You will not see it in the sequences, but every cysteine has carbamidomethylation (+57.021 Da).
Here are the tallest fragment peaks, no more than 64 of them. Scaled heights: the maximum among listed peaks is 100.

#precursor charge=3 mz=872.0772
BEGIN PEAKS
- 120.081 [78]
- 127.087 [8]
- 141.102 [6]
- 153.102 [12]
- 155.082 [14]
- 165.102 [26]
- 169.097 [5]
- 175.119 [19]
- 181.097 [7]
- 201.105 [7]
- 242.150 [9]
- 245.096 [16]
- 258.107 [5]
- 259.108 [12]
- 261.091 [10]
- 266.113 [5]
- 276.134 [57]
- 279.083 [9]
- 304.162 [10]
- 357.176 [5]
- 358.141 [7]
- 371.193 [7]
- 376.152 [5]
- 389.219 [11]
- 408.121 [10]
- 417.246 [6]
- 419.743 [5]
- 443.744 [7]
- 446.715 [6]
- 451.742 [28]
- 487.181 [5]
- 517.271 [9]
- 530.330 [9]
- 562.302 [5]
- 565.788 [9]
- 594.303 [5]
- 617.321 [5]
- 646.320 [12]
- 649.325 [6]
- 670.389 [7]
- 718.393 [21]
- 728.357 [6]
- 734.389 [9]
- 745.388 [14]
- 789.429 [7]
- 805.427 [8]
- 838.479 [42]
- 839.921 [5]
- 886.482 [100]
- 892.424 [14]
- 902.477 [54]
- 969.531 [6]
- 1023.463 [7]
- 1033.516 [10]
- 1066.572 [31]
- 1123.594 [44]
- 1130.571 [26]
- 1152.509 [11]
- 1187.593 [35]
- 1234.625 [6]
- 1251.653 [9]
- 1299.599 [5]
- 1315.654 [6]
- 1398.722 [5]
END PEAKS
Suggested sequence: FQLQEVM(ox)MEFQGPMPAGM(ox)LIER
Match confidence: possible, 50%
Competing matches: FQLQEVM(ox)MEFQGPM(ox)PAGMLIER (possible, 50%)
Too few site-determining ions to place the modification firmly.
Protein: Laminin subunit beta-3 (LAMB3, Q13751); Species: Homo sapiens; Measured neutral mass: 2613.210 Da
Peak labels for the leading candidate:
  120.081 imm(F)
  127.087 int. GP-CO
  141.102 int. PA-CO
  155.082 int. GP
  169.097 int. PA
  175.119 y1
  242.150 int. QL
  258.107 int. QE
  259.108 b2-NH3
  261.091 int. ME
  276.134 b2
  279.083 int. M(ox)M
  304.162 y2
  357.176 int. QEV
  358.141 int. EVM(ox)-H2O
  371.193 int. LQE
  376.152 int. EVM(ox)
  389.219 b3
  417.246 y3
  419.743 y8-CH4SO²⁺
  451.742 y8²⁺
  530.330 y4
  562.302 y11-CH4SO²⁺
  565.788 y10²⁺
  594.303 y11²⁺
  646.320 b5
  649.325 y12-H2O²⁺
  670.389 y6-CH4SO
  728.357 b6-NH3
  734.389 y6
  745.388 b6
  805.427 y7
  838.479 y8-CH4SO
  892.424 b7
  902.477 y8
  1023.463 b8
  1033.516 y9
  1066.572 y10-CH4SO
  1123.594 y11-CH4SO
  1130.571 y10
  1152.509 b9
  1187.593 y11
  1251.653 y12-CH4SO
  1315.654 y12
  1398.722 y13-CH4SO

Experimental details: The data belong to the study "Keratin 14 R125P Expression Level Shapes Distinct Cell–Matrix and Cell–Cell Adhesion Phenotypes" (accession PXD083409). The material is from Homo sapiens. The sample: material: integrin adhesion complexes from keratinocytes; time: 72 h culture; extract: DTBP-crosslinked integrin adhesion complex isolation, in-gel trypsin digestion. Enzyme: trypsin. Note that the instrument was Q Exactive HF.